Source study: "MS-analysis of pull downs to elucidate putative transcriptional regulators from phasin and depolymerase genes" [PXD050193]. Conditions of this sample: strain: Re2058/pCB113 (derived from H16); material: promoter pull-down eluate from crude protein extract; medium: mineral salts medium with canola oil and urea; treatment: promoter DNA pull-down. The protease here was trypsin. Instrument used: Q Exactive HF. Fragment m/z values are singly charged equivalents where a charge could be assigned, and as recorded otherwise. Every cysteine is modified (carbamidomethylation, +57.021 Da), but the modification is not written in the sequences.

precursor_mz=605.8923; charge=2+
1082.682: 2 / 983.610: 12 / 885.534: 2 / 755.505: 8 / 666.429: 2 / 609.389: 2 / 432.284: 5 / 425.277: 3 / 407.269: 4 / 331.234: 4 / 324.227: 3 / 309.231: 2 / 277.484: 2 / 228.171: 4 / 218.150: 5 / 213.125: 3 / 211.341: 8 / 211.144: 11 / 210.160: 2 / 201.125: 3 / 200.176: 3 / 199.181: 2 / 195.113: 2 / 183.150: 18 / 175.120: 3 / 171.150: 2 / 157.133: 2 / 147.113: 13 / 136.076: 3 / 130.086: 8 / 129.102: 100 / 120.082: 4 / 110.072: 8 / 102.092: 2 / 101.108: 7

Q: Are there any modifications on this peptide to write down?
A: No, none to report.

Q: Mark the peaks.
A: a1 (101.108); y1-H2O (129.102); y1-NH3 (130.086); y1 (147.113); a2 (200.176); y2-NH3 (201.125); b2-H2O (210.160); b2-NH3 (211.144); y2 (218.150); b2 (228.171); b3-H2O (309.231); PLI internal (324.227); y3 (331.234); PLIT internal (425.277); y4 (432.284); y7 (755.505); y9 (983.610); y10 (1082.682)

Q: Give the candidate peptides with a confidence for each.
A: KVVEPLITLAK (confidence 0.99)